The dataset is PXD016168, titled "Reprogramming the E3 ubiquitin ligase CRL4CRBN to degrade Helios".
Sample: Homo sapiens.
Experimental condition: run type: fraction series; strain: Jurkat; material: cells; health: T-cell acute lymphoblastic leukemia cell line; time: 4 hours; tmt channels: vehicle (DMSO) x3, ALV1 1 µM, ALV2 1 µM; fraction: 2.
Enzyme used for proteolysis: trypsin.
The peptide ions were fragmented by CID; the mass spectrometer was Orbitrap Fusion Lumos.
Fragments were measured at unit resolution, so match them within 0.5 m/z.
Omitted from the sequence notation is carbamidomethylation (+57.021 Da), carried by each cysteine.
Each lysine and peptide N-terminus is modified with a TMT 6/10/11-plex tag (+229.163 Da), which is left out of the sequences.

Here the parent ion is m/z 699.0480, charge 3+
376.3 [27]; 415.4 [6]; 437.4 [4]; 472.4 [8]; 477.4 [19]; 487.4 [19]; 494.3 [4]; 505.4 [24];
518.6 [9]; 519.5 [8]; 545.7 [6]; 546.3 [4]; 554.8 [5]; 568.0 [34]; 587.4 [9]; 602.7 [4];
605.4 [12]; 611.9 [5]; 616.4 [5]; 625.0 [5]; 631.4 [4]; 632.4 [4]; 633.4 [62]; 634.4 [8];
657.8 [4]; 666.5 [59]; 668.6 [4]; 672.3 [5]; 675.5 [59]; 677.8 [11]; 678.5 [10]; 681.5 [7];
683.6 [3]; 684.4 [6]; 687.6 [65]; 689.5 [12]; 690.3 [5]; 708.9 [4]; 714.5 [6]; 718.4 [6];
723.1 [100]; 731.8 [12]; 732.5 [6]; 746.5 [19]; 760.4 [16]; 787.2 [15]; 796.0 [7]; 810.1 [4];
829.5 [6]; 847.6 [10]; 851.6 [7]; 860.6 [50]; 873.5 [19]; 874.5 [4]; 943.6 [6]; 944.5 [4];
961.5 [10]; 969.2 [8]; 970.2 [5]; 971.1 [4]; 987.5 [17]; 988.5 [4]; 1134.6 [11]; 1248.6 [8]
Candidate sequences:
* CQLEINFNTLQT[Formyl]K - fairly high
PTMs: formylation on T12
Elemental formula: C86[13C]8H153N21[15N]2O28S
Monoisotopic mass: 2094.1185 Da
Precursor mass error: +1.7 ppm
Explained intensity: 70%
Bonds covered: 10 of 12
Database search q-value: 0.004
Neutral mass: 2094.122 Da
Order not fixed by the main ion series: C1-L3
Interpreted peaks: 723.1 = b10-H2O^2+, 633.4 = y3, 666.5 = b9-H2O^2+, 675.5 = b9^2+, 860.6 = b12^2+, 568.0 = b7^2+, 376.3 = y1, 505.4 = y2, 873.5 = b5, 487.4 = y2-H2O, 746.5 = y4, 987.5 = b6, 760.4 = b4, 787.2 = b11-H2O^2+, 731.8 = b10^2+, 1134.6 = b7, 847.6 = y5, 961.5 = y6, 1248.6 = b8, 634.4 = y3 iso1, 851.6 = b12-H2O^2+, 796.0 = b11^2+, 943.6 = y6-H2O, 829.5 = y5-H2O, 611.9 = y8^2+, 625.0 = b8^2+, 554.8 = y7^2+, 874.5 = b5 iso1, 631.4 = b3, 494.3 = b6^2+, 668.6 = y9^2+, 988.5 = b6 iso1